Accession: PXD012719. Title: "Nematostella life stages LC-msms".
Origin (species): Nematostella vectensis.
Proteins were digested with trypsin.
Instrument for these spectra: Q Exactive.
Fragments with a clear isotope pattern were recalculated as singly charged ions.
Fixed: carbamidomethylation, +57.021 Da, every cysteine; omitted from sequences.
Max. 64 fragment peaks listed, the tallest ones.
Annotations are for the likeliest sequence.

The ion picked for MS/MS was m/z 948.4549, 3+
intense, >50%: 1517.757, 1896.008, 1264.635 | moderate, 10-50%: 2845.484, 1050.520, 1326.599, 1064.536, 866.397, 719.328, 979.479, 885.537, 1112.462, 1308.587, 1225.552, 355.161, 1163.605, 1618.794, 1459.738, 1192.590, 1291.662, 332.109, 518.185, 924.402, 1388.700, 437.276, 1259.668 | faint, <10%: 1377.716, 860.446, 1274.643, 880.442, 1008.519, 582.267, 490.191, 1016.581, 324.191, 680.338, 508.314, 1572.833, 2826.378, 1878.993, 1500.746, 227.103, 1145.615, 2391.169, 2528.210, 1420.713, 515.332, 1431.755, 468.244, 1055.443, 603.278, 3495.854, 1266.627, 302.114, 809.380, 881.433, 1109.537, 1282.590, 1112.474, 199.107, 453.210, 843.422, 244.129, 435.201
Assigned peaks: {"y12+": 1517.757, "y8+": 1050.520, "b13+": 1326.599, "y6+": 866.397, "y5+": 719.328, "y7+": 979.479, "b11+": 1112.462, "b13-H2O+": 1308.587, "b12+": 1225.552, "internal PEQ": 355.161, "y9+": 1163.605, "y13+": 1618.794, "y10+": 1291.662, "b9+": 924.402, "y10-NH3+": 1274.643, "y4+": 582.267, "b7+": 680.338, "y12-NH3+": 1500.746, "internal PE": 227.103, "y21+": 2391.169, "y22+": 2528.210, "y11+": 1420.713, "internal PEQL": 468.244, "b10+": 1055.443, "b8+": 809.380, "internal TP": 199.107, "b4+": 453.210, "y3+": 435.201}
Putative IDs:
#1 LSDHGGIEDMGLTPEQLALFHFMER (99%)
Mods: none | Elemental formula: C125H191N33O39S2 | Mass error: +0.4 ppm | Explained intensity: 51% | Backbone bonds with an ion: 18 of 24 | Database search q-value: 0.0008 | Protein: Uncharacterized protein (NEMVEDRAFT_v1g202784, A7RVK8) | Position in protein: 399-423 | Taxon: Nematostella vectensis | Measured neutral mass: 2842.343 Da | Order not fixed by the main ion series: L1-D3, G5-I7, M23-R25